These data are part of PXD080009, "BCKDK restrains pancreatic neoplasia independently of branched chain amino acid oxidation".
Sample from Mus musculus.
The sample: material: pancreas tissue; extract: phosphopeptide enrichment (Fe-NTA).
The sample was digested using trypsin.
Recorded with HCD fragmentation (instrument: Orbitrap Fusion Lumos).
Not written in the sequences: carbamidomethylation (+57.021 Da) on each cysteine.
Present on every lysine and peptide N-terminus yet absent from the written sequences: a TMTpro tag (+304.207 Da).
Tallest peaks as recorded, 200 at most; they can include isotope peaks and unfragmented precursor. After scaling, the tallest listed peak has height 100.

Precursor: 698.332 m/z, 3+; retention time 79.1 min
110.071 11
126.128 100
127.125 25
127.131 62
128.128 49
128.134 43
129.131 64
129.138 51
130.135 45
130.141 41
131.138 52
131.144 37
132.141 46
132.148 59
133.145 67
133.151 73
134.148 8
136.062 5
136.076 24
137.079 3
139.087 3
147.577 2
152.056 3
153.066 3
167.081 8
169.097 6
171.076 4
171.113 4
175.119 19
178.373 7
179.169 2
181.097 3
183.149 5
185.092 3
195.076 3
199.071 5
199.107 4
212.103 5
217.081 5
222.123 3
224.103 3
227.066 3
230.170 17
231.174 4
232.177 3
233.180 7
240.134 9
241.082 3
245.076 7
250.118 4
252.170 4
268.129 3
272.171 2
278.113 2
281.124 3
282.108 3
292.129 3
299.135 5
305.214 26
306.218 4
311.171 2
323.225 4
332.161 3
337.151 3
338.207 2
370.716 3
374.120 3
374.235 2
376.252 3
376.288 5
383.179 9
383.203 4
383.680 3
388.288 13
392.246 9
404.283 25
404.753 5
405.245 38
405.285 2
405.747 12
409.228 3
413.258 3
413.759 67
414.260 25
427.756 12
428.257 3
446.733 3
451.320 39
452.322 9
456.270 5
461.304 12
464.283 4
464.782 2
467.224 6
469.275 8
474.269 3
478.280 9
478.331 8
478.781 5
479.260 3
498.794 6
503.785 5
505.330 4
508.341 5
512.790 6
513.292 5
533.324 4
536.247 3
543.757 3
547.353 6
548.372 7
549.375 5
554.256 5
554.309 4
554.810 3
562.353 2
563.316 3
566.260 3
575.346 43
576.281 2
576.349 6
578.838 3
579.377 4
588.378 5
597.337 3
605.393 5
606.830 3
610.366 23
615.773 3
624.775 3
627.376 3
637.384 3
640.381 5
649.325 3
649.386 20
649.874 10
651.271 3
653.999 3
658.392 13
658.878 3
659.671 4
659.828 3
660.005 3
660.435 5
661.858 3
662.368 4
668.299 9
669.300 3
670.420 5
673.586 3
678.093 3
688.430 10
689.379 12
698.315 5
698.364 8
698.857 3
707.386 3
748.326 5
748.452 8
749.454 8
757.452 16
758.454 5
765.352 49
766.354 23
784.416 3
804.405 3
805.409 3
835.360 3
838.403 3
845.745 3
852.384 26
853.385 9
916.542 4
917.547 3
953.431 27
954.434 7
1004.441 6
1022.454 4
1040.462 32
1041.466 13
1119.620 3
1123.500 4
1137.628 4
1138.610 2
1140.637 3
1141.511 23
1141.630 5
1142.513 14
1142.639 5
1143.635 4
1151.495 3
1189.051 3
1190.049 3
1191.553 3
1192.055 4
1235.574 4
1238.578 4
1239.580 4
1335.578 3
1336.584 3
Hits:
1. VGNLS(+79.97)PTSTSPNSYER | 0.99
Modifications: phosphorylation on S5; Chemical formula: C79[13C]7H139N22[15N]2O34P; Bond coverage: 13 of 15; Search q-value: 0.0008; Protein's organism: Mus musculus; Neutral mass: 2091.974 Da; Cleavage: one end was not made by the enzyme; Residues whose order the peaks leave open: S5-P6, Y14-E15
Marked peaks: 175.119 y1, 467.224 y3, 554.256 y4, 668.299 y5, 765.352 y6, 383.179 y6^2, 852.384 y7, 953.431 y8, 1040.462 y9, 1141.511 y10, 404.283 b1, 461.304 b2, 575.346 b3, 688.430 b4, 536.247 y4-H2O, 651.271 y5-NH3, 748.326 y6-NH3, 835.360 y7-NH3, 1022.454 y9-H2O, 1123.500 y10-H2O, 670.420 b4-H2O, 757.452 b5-H3PO4, 838.403 b5-NH3, 376.288 a1, 547.353 a3, 660.435 a4, 281.124 SPN-H2O internal, 299.135 SPN internal, 136.076 immonium Y, 305.214 cleaved tag, 126.128 reporter, 127.125 reporter, 127.131 reporter, 128.128 reporter, 128.134 reporter, 129.131 reporter, 129.138 reporter, 130.135 reporter, 130.141 reporter, 131.138 reporter, 131.144 reporter, 132.141 reporter, 132.148 reporter, 133.145 reporter, 133.151 reporter, 134.148 reporter, 137.079 immonium Y M+1, 306.218 cleaved tag M+1, 383.680 y6^2 M+1, 405.285 b1 M+1, 576.349 b3 M+1, 669.300 y5 M+1, 758.454 b5-H3PO4 M+1, 766.354 y6 M+1, 853.385 y7 M+1, 954.434 y8 M+1, 1041.466 y9 M+1, 1142.513 y10 M+1